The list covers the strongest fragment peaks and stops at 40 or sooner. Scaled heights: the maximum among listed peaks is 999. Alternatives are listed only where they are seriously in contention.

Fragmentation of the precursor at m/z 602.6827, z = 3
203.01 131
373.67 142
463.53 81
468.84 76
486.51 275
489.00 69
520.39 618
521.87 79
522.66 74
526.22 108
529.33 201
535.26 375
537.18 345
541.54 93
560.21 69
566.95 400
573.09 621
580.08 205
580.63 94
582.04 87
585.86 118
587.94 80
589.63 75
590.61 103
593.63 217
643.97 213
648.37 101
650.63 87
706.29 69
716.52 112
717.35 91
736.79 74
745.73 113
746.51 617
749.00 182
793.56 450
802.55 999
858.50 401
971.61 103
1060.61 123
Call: [+304.2071]-QVDVPTLTGAFGILA
ID confidence: 0.90
Lower-ranked matches: none found
Formula: C77[13C]7H137N17[15N]2O24
Calculated mass: 1805.0259 Da
Mass error: +0.2 ppm
Share of listed intensity explained: 46%
Backbone bonds with an ion: 6 of 14
Source protein: ATP synthase F(1) complex subunit delta, mitochondrial (Atp5f1d, Q9D3D9)
Residues: 57-71
Taxon: Mus musculus
Measured neutral mass: 1805.026 Da
Stretches of unproven order: Q1-V4, P5-L7, G9-A10, F11-G12, L14-A15
Fragment assignments: 203.01 -> y2+, 520.39 -> y5+, 648.37 -> y7+, 1060.61 -> y11+, 746.51 -> b4+, 529.33 -> b7++, 580.08 -> b8++, 643.97 -> b10++, 745.73 -> b12++, 802.55 -> b13++, 521.87 -> y11-H2O++, 736.79 -> b12-H2O++, 793.56 -> b13-H2O++

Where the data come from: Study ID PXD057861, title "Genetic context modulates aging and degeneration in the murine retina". The biological source of the sample is Mus musculus. The enzyme used for digestion was trypsin. Instrument: Orbitrap Eclipse; fragmentation: CID. Expect fragment mass errors of up to 0.5 m/z.